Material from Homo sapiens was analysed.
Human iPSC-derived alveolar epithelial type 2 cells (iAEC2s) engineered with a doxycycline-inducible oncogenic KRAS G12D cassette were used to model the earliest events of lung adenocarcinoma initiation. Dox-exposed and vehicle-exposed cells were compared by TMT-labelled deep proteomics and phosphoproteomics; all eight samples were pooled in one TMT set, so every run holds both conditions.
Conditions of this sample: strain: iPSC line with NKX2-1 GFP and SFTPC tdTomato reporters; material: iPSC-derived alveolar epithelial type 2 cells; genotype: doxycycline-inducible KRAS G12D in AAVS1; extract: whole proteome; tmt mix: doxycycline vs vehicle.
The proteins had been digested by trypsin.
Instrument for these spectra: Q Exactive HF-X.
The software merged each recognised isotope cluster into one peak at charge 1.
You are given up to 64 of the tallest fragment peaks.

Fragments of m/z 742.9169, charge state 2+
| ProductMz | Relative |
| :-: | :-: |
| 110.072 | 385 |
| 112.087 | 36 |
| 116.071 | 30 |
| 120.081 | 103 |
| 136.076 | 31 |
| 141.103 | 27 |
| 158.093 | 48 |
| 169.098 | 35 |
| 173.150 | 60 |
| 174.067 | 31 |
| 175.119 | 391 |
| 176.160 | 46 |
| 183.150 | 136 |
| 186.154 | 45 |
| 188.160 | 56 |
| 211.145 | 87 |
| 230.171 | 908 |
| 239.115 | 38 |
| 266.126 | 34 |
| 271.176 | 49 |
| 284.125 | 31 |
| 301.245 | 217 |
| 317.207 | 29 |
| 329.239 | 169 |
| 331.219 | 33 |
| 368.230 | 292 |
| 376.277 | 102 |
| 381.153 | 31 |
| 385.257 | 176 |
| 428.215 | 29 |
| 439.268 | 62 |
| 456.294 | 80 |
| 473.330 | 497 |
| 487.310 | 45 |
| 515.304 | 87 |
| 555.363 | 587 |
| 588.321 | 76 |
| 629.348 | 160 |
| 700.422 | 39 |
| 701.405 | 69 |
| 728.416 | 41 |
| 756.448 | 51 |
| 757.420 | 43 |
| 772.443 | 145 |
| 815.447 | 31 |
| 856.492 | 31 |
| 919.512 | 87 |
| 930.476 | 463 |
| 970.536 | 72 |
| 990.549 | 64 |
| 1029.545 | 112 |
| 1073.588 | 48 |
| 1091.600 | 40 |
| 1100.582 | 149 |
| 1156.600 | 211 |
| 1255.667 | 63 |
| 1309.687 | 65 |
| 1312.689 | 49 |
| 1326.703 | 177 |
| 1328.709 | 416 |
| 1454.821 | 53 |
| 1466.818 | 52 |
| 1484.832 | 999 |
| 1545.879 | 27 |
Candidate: [TMT6plex]-VGENVSDVAPIR (very strong)
Monoisotopic mass: 1483.8197 Da; Precursor mass error: -0.3 ppm; Cleavages seen: 9 of 11; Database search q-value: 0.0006; Protein's organism: Homo sapiens
Fragment assignments:
y1: 175.119
y3: 385.257
y4: 456.294
y5: 555.363
y7: 757.420
y8: 856.492
y9: 970.536
y11: 1156.600
b1: 329.239
b3: 515.304
b4: 629.348
b5: 728.416
b6: 815.447
b7: 930.476
b8: 1029.545
b9: 1100.582
y1-NH3: 158.093
y2-NH3: 271.176
y3-NH3: 368.230
y4-NH3: 439.268
a1: 301.245
a3: 487.310
a5: 700.422
parent: 1484.832
Imm-R-NH3: 112.087
cleaved tag: 230.171